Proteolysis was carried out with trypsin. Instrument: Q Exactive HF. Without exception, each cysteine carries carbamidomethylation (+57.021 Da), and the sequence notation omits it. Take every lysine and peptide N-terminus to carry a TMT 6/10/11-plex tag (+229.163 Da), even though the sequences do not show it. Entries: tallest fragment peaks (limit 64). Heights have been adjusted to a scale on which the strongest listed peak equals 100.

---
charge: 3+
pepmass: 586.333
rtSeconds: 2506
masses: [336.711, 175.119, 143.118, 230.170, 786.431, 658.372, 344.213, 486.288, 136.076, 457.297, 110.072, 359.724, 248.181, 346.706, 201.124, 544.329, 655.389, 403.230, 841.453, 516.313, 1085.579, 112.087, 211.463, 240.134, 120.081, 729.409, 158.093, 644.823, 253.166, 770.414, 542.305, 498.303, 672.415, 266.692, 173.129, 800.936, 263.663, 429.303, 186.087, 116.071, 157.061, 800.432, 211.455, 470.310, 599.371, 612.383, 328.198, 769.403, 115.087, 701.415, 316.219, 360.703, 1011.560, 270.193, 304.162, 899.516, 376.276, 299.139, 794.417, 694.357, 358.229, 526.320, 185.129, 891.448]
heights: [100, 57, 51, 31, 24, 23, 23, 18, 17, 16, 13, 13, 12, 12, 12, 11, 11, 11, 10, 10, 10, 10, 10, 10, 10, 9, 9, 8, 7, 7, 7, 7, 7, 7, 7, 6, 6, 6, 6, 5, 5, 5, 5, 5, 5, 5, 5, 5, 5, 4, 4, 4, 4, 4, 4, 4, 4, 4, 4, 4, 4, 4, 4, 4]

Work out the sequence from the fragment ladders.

For the precursor at m/z 586.333 in charge state 3+, the neutral mass is 1755.977 Da.

y-ion ladder, read starting at the C-terminus, from H2O plus a proton (19.018):
y1 175.119: +156.101 = R
y2 304.162: +129.043 = E
y3 403.230: +99.068 = V
y5 672.415: +269.185 = a gap (could be L/I + R, in either order)
From the last y ion up to MH+: 1084.57 = residues left unassigned

b-ion series, N-terminus onward, starting at 1.007 (a proton):
b1 344.213: +343.206 = N with the terminal +229.16
b2 457.297: +113.084 = L/I
b3 544.329: +87.032 = S
b4 658.372: +114.043 = N
b5 729.409: +71.037 = A
b6 786.431: +57.022 = G
b7 899.516: +113.085 = L/I
b? 1085.579: +186.063 = a gap (could be W, or A + D, or E + G, in either order)

Together the steps give NLSNAGL<gap 186.063><gap 269.185>VER, with each open stretch written as its mass. Read L as L or I.

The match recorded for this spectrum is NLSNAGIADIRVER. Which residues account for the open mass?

186.063 Da is AD, whose residues add up to 186.064.
269.185 Da is IR, whose residues add up to 269.185.
Total: 1755.979 Da calculated, 1755.977 Da from the precursor.

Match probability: 99%
Annotation: 175.12 (y1); 304.16 (y2); 403.23 (y3); 672.42 (y5); 336.71 (y5^2+); 486.29 (y8^2+); 344.21 (b1); 457.30 (b2); 544.33 (b3); 658.37 (b4); 729.41 (b5); 786.43 (b6); 899.52 (b7); 1085.58 (b9); 158.09 (y1-NH3); 542.31 (y4-NH3); 655.39 (y5-NH3); 328.20 (y5-NH3^2+); 770.41 (y6-NH3); 841.45 (y7-NH3); 1011.56 (y9-NH3); 526.32 (b3-H2O); 769.40 (b6-NH3); 316.22 (a1); 429.30 (a2); 701.42 (a5); 173.13 (internal LS-CO); 185.13 (internal IA); 186.09 (internal NA); 201.12 (internal LS); 270.19 (internal IR); 498.30 (internal IRVE); 112.09 (Imm-R-NH3); 230.17 (cleaved tag)